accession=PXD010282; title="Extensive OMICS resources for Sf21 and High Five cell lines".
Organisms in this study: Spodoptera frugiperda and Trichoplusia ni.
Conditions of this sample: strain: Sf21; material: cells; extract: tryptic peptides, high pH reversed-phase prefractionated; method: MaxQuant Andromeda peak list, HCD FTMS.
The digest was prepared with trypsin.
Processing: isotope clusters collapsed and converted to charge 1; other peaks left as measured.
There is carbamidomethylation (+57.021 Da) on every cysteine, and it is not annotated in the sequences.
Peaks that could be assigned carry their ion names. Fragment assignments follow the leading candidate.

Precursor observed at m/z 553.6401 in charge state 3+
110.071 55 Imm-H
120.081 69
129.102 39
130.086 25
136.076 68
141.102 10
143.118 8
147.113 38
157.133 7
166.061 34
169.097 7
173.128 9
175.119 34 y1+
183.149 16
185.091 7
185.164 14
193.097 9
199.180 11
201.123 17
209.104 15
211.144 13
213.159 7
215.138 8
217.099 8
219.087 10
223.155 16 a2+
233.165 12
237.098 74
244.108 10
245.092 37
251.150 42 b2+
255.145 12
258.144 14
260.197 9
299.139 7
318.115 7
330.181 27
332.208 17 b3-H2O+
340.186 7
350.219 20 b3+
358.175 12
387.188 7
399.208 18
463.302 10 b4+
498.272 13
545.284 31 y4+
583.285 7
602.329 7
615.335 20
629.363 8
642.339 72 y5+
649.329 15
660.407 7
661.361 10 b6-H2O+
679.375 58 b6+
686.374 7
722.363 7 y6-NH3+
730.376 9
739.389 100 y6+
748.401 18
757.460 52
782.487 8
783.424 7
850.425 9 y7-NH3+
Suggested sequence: HLVLTDIQPPPICR, probability 55%; HLVLTDIQPPPLCR, probability 45%
Precursor neutral mass: 1657.898 Da